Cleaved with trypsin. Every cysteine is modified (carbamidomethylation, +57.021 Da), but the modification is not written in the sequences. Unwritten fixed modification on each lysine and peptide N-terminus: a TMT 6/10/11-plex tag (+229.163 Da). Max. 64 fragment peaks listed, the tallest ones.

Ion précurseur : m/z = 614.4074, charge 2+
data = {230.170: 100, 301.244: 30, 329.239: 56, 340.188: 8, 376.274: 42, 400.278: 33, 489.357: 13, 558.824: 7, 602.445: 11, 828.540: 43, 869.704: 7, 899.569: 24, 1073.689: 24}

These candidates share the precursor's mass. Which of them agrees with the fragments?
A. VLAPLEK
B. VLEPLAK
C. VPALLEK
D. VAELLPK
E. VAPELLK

Choice E (VAPELLK). Number of matched b and y ions: 3 for A, 3 for B, 3 for C, 5 for D and 7 for E.

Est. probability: 99%
Interpreted peaks:
  230.17 tag ion
  301.24 a(1)
  329.24 b(1)
  340.19 internal-PEL
  376.27 y(1)
  400.28 b(2)
  489.36 y(2)
  602.45 y(3)
  828.54 y(5)
  899.57 y(6)